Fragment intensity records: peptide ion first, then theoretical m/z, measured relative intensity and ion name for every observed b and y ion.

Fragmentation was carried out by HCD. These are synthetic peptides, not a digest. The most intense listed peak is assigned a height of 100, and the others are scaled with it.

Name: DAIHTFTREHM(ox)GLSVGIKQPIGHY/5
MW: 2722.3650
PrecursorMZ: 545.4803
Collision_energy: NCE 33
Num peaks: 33
182.0812 52 y1
187.0713 22 b2
293.6528 34 y5++
300.1554 5 b3
319.1401 33 y2
376.1616 55 y3
403.5317 8 b10+++
421.7296 9 y7++
437.2143 13 b4
452.5435 12 b11+++
471.5507 31 b12+++
478.2716 2 y8++
489.2456 15 y4
506.7823 17 y9++
509.2454 4 b13+++
536.2645 8 b9++
538.2620 17 b5
556.3166 7 y10++
586.2984 100 y5
599.8326 18 y11++
604.7940 25 b10++
678.3117 6 b11++
684.8853 4 y13++
706.8224 18 b12++
714.3569 6 y6
763.0599 2 y20+++
763.3644 11 b13++
806.8805 9 b14++
842.4519 9 y7
856.4147 2 b15++
884.9254 18 b16++
941.4674 3 b17++
1012.5574 4 y9

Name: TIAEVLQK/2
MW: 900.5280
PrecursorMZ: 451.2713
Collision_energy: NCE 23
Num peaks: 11
147.1128 2 y1
215.1390 23 b2
275.1714 2 y2
286.1761 2 b3
388.2554 2 y3
400.7475 2 y7++
415.2187 1 b4
487.3239 4 y4
616.3665 8 y5
687.4036 100 y6
800.4876 2 y7

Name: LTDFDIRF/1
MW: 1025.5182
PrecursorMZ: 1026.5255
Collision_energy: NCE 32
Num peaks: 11
215.1390 2 b2
322.1874 6 y2
330.1660 8 b3
435.2714 100 y3
477.2344 2 b4
550.2984 7 y4
592.2613 13 b5
697.3668 28 y5
705.3454 2 b6
812.3937 2 y6
861.4465 7 b7

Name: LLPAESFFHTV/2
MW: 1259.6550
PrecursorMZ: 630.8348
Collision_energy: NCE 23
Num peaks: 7
227.1754 7 b2
517.7507 100 y9++
574.2928 2 y10++
737.3617 2 y6
866.4043 3 y7
937.4414 2 y8
1034.4941 16 y9

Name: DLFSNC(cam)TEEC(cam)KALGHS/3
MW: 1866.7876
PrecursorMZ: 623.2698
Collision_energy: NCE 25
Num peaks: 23
106.0499 6 y1
207.1108 3 y4++
229.1183 41 b2
243.1088 3 y2
300.1302 6 y3
376.1867 10 b3
386.6922 2 y7++
413.2143 2 y4
451.2134 1 y8++
463.2187 2 b4
484.2514 3 y5
515.7347 2 y9++
566.2586 5 y10++
612.3464 2 y6
646.2739 14 y11++
703.2953 27 y12++
746.8114 93 y13++
772.3770 3 y7
820.3456 100 y14++
881.8798 2 b15++
901.4196 2 y8
1030.4623 2 y9
1131.5099 1 y10

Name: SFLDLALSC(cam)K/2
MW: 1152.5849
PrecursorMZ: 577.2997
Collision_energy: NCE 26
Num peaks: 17
147.1128 3 y1
235.1077 68 b2
307.1435 7 y2
346.1940 2 y6++
348.1918 11 b3
394.1755 27 y3
460.2495 7 y8++
463.2187 15 b4
507.2596 26 y4
533.7837 4 y9++
576.3028 7 b5
578.2966 46 y5
647.3399 7 b6
691.3807 33 y6
760.4240 3 b7
806.4077 77 y7
919.4918 100 y8

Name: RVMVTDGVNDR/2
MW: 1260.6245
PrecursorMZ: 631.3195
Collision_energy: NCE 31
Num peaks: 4
175.1190 50 y1
560.2787 100 y5
702.3604 83 b6
1087.5200 33 b10

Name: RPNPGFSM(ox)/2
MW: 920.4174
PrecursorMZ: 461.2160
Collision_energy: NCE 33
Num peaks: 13
166.0532 100 y1
233.1321 3 b4++
253.0853 91 y2
254.1611 25 b2
261.6428 5 b5++
368.2041 51 b3
378.6930 2 b7++
400.1537 5 y3
465.2568 2 b4
522.2783 58 b5
554.2279 18 y5
669.3467 98 b6
756.3787 48 b7

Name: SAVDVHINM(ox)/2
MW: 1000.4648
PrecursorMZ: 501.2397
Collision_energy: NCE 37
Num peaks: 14
159.0764 100 b2
166.0532 79 y1
258.1448 7 b3
280.0962 24 y2
373.1718 8 b4
393.1802 14 y3
472.2402 3 b5
530.2391 42 y4
609.2991 10 b6
629.3076 24 y5
722.3832 3 b7
744.3345 40 y6
836.4261 2 b8
843.4029 19 y7

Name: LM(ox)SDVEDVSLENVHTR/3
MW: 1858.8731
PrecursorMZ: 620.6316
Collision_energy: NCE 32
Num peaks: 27
175.1190 26 y1
207.1164 8 y3++
261.1267 28 b2
276.1666 24 y2
313.6721 9 y5++
348.1588 7 b3
413.2256 46 y3
434.7354 13 y7++
463.1857 11 b4
478.2514 14 y8++
512.2939 17 y4
527.7856 5 y9++
562.2542 15 b5
585.2991 10 y10++
626.3369 47 y5
649.8204 9 y11++
699.3546 10 y12++
755.3795 57 y6
756.8681 9 y13++
800.3841 26 y14++
806.3237 22 b7
868.4636 37 y7
873.9018 7 y15++
955.4955 100 y8
1054.5640 21 y9
1169.5909 17 y10
1298.6335 10 y11

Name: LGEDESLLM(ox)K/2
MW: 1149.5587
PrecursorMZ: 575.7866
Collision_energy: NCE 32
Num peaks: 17
147.1128 26 y1
171.1128 92 b2
294.1482 71 y2
300.1554 22 b3
407.2323 57 y3
415.1823 16 b4
426.2126 2 y7++
519.2446 2 y9++
520.3163 24 y4
607.3484 51 y5
631.2570 8 b6
736.3909 30 y6
744.3410 9 b7
851.4179 55 y7
857.4251 1 b8
980.4605 27 y8
1037.4819 100 y9

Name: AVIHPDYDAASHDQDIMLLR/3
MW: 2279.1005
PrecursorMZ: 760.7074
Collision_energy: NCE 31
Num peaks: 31
171.1128 16 b2
175.1190 19 y1
284.1969 3 b3
288.2030 6 y2
401.2871 5 y3
421.2558 32 b4
532.3276 10 y4
570.7952 19 y9++
614.3112 10 y10++
645.4116 19 y5
649.8297 3 y11++
685.3483 15 y12++
696.8126 8 b13++
742.8618 6 y13++
818.3553 5 b15++
824.3934 16 y14++
874.8973 3 b16++
881.9069 10 y15++
888.4971 21 y7
911.4258 6 b8
930.4332 100 y16++
940.4176 2 b17++
998.9627 8 y17++
1003.5241 31 y8
1053.5000 8 b10
1055.5048 3 y18++
1140.5830 16 y9
1227.6150 16 y10
1277.5909 2 b12
1298.6521 6 y11
1369.6892 3 y12